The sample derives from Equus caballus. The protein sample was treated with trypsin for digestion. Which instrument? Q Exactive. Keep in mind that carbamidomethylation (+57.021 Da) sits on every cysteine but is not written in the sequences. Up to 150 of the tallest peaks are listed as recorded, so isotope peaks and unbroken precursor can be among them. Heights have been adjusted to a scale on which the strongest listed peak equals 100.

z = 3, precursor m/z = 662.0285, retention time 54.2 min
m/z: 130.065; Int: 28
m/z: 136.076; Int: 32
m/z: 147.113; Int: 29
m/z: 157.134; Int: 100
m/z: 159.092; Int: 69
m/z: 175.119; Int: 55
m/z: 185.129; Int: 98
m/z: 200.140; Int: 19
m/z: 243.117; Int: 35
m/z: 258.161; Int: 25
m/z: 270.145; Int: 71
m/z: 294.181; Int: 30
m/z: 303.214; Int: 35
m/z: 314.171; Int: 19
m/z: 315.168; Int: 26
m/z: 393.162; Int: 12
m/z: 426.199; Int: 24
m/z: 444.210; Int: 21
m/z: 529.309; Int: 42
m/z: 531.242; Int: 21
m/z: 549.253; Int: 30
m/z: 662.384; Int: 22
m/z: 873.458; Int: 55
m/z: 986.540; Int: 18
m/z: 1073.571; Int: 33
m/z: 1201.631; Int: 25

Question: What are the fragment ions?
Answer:
175.119,y1 +R
303.214,y2 +K
529.309,y4 +PE
873.458,y7 +SAW
986.540,y8 +I
1073.571,y9 +S
1201.631,y10 +Q
185.129,b2 +LA
314.171,b3 +E
157.134,a2
159.092,immonium W

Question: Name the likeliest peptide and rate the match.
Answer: LAEWVAIQSISAWPEKR [confident, 99%]

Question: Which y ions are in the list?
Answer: y1, y2, y4, y7, y8, y9 and y10.